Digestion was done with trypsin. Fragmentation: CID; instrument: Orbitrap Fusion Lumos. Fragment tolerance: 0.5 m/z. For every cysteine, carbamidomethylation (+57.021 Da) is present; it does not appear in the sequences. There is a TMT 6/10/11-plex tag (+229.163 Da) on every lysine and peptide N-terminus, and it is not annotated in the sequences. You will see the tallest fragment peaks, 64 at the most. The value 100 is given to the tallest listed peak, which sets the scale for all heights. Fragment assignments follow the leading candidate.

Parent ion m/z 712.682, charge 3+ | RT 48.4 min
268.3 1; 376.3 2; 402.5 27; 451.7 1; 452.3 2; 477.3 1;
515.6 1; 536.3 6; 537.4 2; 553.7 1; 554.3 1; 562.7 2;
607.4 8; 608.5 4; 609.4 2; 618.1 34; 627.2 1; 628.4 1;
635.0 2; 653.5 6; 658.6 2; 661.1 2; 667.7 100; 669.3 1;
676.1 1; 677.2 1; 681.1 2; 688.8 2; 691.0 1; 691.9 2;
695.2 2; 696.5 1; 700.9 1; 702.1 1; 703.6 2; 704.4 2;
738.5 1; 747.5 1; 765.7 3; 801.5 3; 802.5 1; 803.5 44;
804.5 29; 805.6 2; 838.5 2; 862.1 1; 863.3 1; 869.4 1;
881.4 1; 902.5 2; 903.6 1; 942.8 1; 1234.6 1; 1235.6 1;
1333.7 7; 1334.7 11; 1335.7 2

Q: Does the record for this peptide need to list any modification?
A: No modification to report.

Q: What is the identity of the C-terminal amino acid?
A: That is lysine (K).

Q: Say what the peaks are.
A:
y1 +K: 376.3
y2 +C: 536.3
y3 +A: 607.4
y5 +PV: 803.5
y5²⁺: 402.5
b8²⁺: 618.1
b9 +V: 1333.7
b9²⁺: 667.7
b11²⁺ +PV: 765.7
y2+i: 537.4
y3+i: 608.5
y5+i: 804.5

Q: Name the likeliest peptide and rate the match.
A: SCPECDQQVPVACK, probability 99%

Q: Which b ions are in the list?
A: b8, b9 and b11.

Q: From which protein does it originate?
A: UPF0547 protein C16orf87 (C16orf87, Q6PH81), residues 15 to 28.

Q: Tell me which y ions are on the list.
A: y1, y2, y3 and y5.

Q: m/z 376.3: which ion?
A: m/z 376.3 is identified as y1, representing the last residue (K), charge 1+.